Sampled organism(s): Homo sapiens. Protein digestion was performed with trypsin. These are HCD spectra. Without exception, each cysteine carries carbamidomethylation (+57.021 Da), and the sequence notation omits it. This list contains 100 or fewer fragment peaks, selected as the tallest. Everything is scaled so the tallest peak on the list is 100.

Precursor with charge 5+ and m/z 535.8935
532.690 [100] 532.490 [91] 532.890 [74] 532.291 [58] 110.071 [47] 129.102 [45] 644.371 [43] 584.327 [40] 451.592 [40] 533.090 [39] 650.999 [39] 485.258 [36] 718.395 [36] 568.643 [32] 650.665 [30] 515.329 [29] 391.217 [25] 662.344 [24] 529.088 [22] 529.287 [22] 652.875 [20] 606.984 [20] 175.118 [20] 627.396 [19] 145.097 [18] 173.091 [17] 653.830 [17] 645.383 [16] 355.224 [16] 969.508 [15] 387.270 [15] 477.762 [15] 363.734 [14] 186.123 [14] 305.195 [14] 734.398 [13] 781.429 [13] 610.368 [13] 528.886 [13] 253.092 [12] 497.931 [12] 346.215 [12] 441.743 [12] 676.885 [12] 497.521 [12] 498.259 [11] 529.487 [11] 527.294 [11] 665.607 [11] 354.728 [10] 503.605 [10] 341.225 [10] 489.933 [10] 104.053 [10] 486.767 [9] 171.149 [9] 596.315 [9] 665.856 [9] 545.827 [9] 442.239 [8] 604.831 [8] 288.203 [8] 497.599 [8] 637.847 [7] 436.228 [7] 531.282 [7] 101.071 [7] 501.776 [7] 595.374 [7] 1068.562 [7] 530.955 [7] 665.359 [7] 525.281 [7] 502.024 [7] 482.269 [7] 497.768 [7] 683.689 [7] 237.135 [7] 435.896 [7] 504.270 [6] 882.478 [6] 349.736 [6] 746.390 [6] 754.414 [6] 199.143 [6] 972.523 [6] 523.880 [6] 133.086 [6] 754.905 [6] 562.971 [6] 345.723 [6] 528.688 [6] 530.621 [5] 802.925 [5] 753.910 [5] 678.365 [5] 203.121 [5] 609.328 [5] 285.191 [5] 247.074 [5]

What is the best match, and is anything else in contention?
QIRTKVMDVHDGKVVSTHEQVLR [99%]

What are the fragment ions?
175.118 -> y(1), 288.203 -> y(2), 387.270 -> y(3), 515.329 -> y(4), 644.371 -> y(5), 781.429 -> y(6), 391.217 -> y(6)²⁺, 882.478 -> y(7), 441.743 -> y(7)²⁺, 969.508 -> y(8), 485.258 -> y(8)²⁺, 584.327 -> y(10)²⁺, 676.885 -> y(12)²⁺, 451.592 -> y(12)³⁺, 734.398 -> y(13)²⁺, 489.933 -> y(13)³⁺, 802.925 -> y(14)²⁺, 568.643 -> y(15)³⁺, 606.984 -> y(16)³⁺, 650.665 -> y(17)³⁺, 683.689 -> y(18)³⁺, 627.396 -> b(5), 363.734 -> b(6)²⁺, 972.523 -> b(8), 486.767 -> b(8)²⁺, 604.831 -> b(10)²⁺, 662.344 -> b(11)²⁺, 754.905 -> b(13)²⁺, 503.605 -> b(13)³⁺, 482.269 -> b(4)-NH3, 610.368 -> b(5)-NH3, 305.195 -> b(5)-H2O²⁺, 354.728 -> b(6)-H2O²⁺, 355.224 -> b(6)-NH3²⁺, 477.762 -> b(8)-H2O²⁺, 527.294 -> b(9)-H2O²⁺, 596.315 -> b(10)-NH3²⁺, 653.830 -> b(11)-NH3²⁺, 746.390 -> b(13)-NH3²⁺, 101.071 -> a(1), 532.291 -> parent-H2O⁵⁺, 532.490 -> parent-NH3⁵⁺, 171.149 -> int. VV-CO, 186.123 -> int. GK, 199.143 -> int. VV, 237.135 -> int. VH, 247.074 -> int. MD, 253.092 -> int. HD, 285.191 -> int. GKV, 104.053 -> immonium M, 110.071 -> immonium H, 532.690 -> parent-NH3⁵⁺+i, 532.890 -> parent-NH3⁵⁺+2i, 533.090 -> parent-NH3⁵⁺+3i, 650.999 -> y(17)³⁺+i

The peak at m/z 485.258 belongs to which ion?
m/z 485.258, ion y(8)²⁺, the last 8 residues (STHEQVLR), charge 2+.